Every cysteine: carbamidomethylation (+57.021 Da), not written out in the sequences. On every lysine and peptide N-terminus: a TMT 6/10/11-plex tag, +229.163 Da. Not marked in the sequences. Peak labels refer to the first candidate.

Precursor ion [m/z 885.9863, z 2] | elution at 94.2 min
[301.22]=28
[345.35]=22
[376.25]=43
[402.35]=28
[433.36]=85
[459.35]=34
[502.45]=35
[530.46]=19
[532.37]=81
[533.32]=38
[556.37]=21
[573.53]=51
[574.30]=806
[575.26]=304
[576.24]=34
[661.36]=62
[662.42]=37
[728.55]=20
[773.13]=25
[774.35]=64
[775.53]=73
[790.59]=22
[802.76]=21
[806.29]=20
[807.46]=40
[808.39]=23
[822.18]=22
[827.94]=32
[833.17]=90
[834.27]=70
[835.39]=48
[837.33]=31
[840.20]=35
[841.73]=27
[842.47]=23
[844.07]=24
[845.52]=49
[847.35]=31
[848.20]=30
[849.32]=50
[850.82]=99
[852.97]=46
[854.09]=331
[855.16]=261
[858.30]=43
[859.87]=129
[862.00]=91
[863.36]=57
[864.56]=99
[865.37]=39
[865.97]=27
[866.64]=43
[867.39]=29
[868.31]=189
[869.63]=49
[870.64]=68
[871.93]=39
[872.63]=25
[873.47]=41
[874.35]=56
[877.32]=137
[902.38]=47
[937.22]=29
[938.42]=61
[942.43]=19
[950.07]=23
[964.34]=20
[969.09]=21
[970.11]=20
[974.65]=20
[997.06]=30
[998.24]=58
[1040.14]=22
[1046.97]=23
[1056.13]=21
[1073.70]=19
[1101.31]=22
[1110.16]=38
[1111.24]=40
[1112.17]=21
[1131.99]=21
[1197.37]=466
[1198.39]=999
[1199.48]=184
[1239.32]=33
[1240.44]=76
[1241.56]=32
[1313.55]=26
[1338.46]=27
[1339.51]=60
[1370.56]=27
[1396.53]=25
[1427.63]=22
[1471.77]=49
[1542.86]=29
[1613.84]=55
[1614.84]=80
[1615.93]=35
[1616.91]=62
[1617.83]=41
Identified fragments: 376.25 (y1), 433.36 (y2), 532.37 (y3), 661.36 (y4), 774.35 (y5), 1197.37 (y8), 301.22 (b1), 402.35 (b2), 459.35 (b3), 574.30 (b4), 556.37 (b4-H2O), 533.32 (y3+i), 575.26 (b4+i)
Best match: ATGDPYYLEVGK
How sure: 99%
Theoretical neutral mass: 1769.9605 Da
Intensity explained: 28%
Protein match: ER degradation-enhancing alpha-mannosidase-like protein 3 (EDEM3, Q9BZQ6)
Species: Homo sapiens
Measured neutral mass: 1769.958 Da
Residues the ladder does not order: P5-Y7

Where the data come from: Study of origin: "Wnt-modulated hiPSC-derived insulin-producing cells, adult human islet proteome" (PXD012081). Sample source (organism): Homo sapiens. Sample details: run type: fraction series; material: hiPSC-derived pancreatic endocrine cells and adult pancreatic islets (mixed in TMT pool); extract: basic pH reversed-phase peptide fraction. Proteolysis: trypsin. The instrument was Orbitrap Fusion, and the fragmentation method was CID. Fragments were measured at unit resolution, so match them within 0.5 m/z.